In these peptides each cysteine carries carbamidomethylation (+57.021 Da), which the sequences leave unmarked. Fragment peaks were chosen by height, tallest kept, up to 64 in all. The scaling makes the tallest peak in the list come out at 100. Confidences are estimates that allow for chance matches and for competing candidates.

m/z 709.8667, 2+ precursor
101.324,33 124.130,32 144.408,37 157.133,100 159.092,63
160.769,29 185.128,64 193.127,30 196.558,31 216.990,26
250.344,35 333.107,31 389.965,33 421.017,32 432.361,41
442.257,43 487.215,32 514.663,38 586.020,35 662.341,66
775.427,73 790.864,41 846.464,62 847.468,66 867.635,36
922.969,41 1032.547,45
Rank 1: AISDWAITSLEGR (confidence 0.90)
Mods: none | Formula: C62H99N17O21 | Calculated mass: 1417.7201 Da | Bonds covered: 5 of 12 | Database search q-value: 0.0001 | Protein match: BOS complex subunit NCLN (NCLN, A0A671YQ74) | Location: 192-204 | Species: Sparus aurata | Observed mass: 1417.719 Da
Annotation:
662.341  y6
775.427  y7 +I
846.464  y8 +A
1032.547  y9 +W
185.128  b2 +AI
157.133  a2
159.092  imm W
847.468  y8 M+1

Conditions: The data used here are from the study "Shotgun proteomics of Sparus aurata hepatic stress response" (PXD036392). Sample origin: Sparus aurata. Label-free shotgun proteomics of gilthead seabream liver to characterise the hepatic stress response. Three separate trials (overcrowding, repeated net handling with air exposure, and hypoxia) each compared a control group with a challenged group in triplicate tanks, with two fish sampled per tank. Sample conditions: material: liver; trial: net handling; time: 45 days. Protein digestion was performed with trypsin. The instrument used was Q Exactive.